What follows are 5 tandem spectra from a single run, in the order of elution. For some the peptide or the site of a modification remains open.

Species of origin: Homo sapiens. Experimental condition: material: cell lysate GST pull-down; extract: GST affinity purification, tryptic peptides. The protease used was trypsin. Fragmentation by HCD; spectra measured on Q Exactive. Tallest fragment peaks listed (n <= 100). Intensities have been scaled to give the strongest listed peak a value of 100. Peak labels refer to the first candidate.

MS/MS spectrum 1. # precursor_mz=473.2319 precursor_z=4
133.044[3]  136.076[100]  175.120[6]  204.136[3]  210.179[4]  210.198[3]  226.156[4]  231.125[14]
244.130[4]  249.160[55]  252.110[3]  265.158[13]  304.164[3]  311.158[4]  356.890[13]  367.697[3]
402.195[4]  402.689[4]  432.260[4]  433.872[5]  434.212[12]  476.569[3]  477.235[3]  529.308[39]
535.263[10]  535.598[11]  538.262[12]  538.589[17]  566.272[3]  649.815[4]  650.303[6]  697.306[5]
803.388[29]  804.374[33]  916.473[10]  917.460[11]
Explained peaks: [(175.120, "y1 +R"), (304.164, "y2 +E"), (432.260, "y3 +K"), (529.308, "y4 +P"), (265.158, "y4++"), (803.388, "y7 +GGC(cam)"), (402.195, "y7++"), (916.473, "y8 +L"), (650.303, "y11++ +HN(deam)M"), (433.872, "y11+++"), (476.569, "y12+++ +K"), (538.589, "y14+++ +AD"), (535.263, "b9-H2O++"), (249.160, "a2"), (226.156, "int PK"), (244.130, "int DK"), (133.044, "imm C(cam)"), (136.076, "imm Y")]
Proposed peptide: YIADKHN(deam)MLGGC(cam)PKER
Match probability: 80%

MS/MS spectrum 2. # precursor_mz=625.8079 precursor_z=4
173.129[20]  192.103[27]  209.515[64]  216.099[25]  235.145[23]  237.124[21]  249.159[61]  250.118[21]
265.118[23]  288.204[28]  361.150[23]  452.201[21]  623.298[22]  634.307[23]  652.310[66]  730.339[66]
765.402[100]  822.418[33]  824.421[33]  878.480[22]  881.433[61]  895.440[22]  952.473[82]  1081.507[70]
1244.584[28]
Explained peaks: [(824.421, "y6"), (881.433, "y7 +G"), (952.473, "y8 +A"), (1081.507, "y9 +E"), (1244.584, "y10 +Y"), (730.339, "y12++ +TN"), (452.201, "b3 +C(cam)KY"), (652.310, "b5 +IS"), (765.402, "b6 +L"), (878.480, "b7 +I"), (634.307, "b5-H2O"), (216.099, "int TN"), (237.124, "int YT-CO"), (265.118, "int YT")]
Proposed peptide: C(cam)KYISLIYTNYEAGK(cam)DDYVK
Match probability: 30%
Runners-up: C(cam)KYISLIYTNYEAGKDD(cam)YVK 20%; C(cam)KYISLIYTNYEAGKD(cam)DYVK 20%
Same sequence; the site is what is uncertain.

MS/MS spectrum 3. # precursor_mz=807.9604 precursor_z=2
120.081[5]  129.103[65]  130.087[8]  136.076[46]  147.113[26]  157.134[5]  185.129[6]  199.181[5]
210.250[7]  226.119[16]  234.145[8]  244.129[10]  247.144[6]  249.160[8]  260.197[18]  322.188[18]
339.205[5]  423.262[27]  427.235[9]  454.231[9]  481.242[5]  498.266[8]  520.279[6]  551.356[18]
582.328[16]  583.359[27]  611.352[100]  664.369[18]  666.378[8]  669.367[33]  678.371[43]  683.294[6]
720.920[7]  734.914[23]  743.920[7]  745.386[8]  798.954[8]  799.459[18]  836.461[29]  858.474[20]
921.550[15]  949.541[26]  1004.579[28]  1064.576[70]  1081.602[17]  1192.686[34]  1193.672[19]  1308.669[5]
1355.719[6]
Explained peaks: [(147.113, "y1 +K"), (260.197, "y2 +L"), (423.262, "y3 +Y"), (551.356, "y4 +K"), (666.378, "y5 +D"), (1004.579, "y8 +PQI"), (427.235, "b3 +(fo)-RIE"), (498.266, "b4 +A"), (611.352, "b5 +I"), (836.461, "b7 +PQ"), (949.541, "b8 +I"), (1064.576, "b9 +D"), (1192.686, "b10 +K"), (1355.719, "b11 +Y"), (678.371, "b11++"), (734.914, "b12++ +L"), (129.103, "y1-H2O"), (130.087, "y1-NH3"), (481.242, "b4-NH3"), (669.367, "b11-H2O++"), (583.359, "a5"), (921.550, "a8"), (798.954, "p-H2O++"), (799.459, "p-NH3++"), (157.134, "int AI-CO"), (185.129, "int AI"), (226.119, "int PQ"), (244.129, "int DK"), (339.205, "int IPQ"), (454.231, "int PQID"), (520.279, "int IDKY"), (582.328, "int PQIDK"), (745.386, "int PQIDKY"), (136.076, "imm Y")]
Proposed peptide: (fo)-RIEAIPQIDKYLK
Match probability: 80%

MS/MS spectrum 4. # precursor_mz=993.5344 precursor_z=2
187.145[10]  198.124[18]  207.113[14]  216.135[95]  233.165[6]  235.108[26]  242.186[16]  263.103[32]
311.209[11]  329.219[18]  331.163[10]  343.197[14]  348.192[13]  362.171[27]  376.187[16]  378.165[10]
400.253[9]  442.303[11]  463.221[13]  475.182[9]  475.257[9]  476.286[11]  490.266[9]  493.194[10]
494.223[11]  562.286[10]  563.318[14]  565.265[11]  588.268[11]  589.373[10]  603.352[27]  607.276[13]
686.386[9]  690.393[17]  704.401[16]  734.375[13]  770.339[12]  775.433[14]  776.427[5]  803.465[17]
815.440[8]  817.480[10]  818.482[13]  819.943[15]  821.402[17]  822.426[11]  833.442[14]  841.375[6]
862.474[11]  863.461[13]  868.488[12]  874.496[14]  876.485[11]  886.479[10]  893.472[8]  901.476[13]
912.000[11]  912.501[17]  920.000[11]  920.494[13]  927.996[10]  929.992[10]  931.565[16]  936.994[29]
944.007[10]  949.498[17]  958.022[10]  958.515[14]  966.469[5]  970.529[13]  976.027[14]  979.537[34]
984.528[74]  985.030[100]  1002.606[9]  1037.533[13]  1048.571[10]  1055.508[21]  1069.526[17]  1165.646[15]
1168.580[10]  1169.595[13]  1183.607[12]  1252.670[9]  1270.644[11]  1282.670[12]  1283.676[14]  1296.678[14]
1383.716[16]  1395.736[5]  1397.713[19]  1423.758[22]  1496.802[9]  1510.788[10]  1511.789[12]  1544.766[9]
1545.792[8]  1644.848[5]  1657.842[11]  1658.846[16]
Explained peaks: [(216.135, "y2 +S(-h2o)K"), (329.219, "y3 +L"), (476.286, "y4 +F"), (690.393, "y6 +VD"), (818.482, "y7 +K"), (931.565, "y8 +L"), (1423.758, "y12"), (776.427, "y13++ +K"), (819.943, "y14++ +S"), (901.476, "y15++ +Y"), (936.994, "y16++ +A"), (348.192, "b3 +IAY"), (563.318, "b5 +SK"), (1055.508, "b9"), (1168.580, "b10 +L"), (1296.678, "b11 +K"), (1395.736, "b12 +V"), (1510.788, "b13 +D"), (1657.842, "b14 +F"), (920.494, "b16++ +LS(-h2o)"), (198.124, "y2-H2O"), (311.209, "y3-H2O"), (927.996, "y16-H2O++"), (984.528, "p-H2O++"), (985.030, "p-NH3++"), (331.163, "int SKD"), (343.197, "int KVD"), (362.171, "int VDF"), (376.187, "int DFL"), (378.165, "int FET"), (442.303, "int TLKV"), (475.257, "int VDFL"), (490.266, "int KVDF"), (493.194, "int DFET"), (494.223, "int YSKD"), (1511.789, "b13 13C"), (1658.846, "b14 13C")]
Proposed peptide: IAYSKDFETLKVDFLS(-h2o)K
Match probability: 80%

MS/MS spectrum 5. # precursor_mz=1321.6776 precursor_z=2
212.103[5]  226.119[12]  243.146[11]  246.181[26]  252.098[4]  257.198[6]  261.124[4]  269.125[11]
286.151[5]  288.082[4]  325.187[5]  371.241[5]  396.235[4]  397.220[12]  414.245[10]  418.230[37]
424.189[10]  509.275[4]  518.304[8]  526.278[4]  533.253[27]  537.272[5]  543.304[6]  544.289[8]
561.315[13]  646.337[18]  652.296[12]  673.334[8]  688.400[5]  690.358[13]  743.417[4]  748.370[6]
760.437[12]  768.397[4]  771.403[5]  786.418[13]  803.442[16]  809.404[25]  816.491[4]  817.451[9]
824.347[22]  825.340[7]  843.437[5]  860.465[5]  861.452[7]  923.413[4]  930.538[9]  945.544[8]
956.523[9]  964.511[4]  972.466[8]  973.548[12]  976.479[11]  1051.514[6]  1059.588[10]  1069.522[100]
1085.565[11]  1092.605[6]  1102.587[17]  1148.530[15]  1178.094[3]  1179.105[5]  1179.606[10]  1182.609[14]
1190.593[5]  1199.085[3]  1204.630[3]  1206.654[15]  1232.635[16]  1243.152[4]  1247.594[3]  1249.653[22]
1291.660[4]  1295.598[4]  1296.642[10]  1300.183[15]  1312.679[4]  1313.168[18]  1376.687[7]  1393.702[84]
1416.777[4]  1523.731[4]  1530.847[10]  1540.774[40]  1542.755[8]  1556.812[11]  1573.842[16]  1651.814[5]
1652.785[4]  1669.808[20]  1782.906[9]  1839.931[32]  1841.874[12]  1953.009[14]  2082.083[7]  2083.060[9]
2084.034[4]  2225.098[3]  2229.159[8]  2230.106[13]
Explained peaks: [(246.181, "y2 +VK"), (418.230, "y4 +GD"), (533.253, "y5 +D"), (646.337, "y6 +I"), (809.404, "y7 +Y"), (972.466, "y8 +Y"), (1069.522, "y9 +P"), (1182.609, "y10 +L"), (1296.642, "y11 +N"), (1393.702, "y12 +P"), (1540.774, "y13 +F"), (1669.808, "y14 +E"), (1782.906, "y15 +L"), (1839.931, "y16 +G"), (1953.009, "y17 +L"), (1179.105, "y20++ +KFE"), (286.151, "b2 +NK(carb)"), (414.245, "b3 +K"), (561.315, "b4 +F"), (690.358, "b5 +E"), (803.442, "b6 +L"), (860.465, "b7 +G"), (973.548, "b8 +L"), (1102.587, "b9 +E"), (1249.653, "b10 +F"), (1573.842, "b13 +PNL"), (2225.098, "b18"), (1199.085, "b20++ +GD"), (1051.514, "y9-H2O"), (1376.687, "y12-NH3"), (1523.731, "y13-NH3"), (1651.814, "y14-H2O"), (1652.785, "y14-NH3"), (269.125, "b2-NH3"), (396.235, "b3-H2O"), (397.220, "b3-NH3"), (543.304, "b4-H2O"), (544.289, "b4-NH3"), (673.334, "b5-NH3"), (786.418, "b6-NH3"), (843.437, "b7-NH3"), (956.523, "b8-NH3"), (1085.565, "b9-NH3"), (1232.635, "b10-NH3"), (1556.812, "b13-NH3"), (1190.593, "b20-NH3++"), (1312.679, "p-H2O++"), (1313.168, "p-NH3++"), (212.103, "int PN"), (261.124, "int PY"), (288.082, "int DGD"), (325.187, "int PNL"), (424.189, "int PYY"), (537.272, "int LPYY"), (652.296, "int PYYID"), (748.370, "int PNLPYY"), (1179.606, "y20++ 13C")]
Proposed peptide: NK(carb)KFELGLEFPNLPYYIDGDVK
Match probability: 75%
Runners-up: (carb)-NKKFELGLEFPNLPYYIDGDVK 10%
Same sequence; the site is what is uncertain.